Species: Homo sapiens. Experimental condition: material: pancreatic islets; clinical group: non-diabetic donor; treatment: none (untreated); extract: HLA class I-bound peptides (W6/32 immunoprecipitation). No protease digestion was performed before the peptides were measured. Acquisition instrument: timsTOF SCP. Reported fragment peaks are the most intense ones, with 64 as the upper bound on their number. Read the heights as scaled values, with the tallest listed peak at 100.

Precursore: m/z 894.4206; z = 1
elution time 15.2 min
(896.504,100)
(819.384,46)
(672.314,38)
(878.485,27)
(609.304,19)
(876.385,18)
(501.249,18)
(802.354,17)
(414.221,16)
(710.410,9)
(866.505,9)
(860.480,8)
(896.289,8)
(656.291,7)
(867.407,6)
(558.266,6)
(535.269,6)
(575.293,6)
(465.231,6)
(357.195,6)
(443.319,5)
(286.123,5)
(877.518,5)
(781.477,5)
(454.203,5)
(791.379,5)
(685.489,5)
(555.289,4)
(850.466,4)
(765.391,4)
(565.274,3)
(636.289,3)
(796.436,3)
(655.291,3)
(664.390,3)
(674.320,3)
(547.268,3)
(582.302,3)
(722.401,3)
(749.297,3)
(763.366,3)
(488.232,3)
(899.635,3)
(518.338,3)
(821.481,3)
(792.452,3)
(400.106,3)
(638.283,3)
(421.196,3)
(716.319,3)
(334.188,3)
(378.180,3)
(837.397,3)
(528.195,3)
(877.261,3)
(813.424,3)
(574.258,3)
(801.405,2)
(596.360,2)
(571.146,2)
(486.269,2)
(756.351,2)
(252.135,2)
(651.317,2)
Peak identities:
y6	609.304
y8	837.397
b3	286.123
b4	414.221
b5	501.249
b6	558.266
b7	672.314
b8	819.384
b7-NH3	655.291
b8-NH3	802.354
a8	791.379
internal-PMK	357.195
Candidates:
* GPMKSGNFG - 0.99
Modified residues: none
Formula: C38H59N11O12S
Mass error: +7.6 ppm
Matched intensity: 35%
Bond coverage: 7 of 8
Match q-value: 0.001
Measured neutral mass: 893.413 Da
Residues whose order the peaks leave open: P2-M3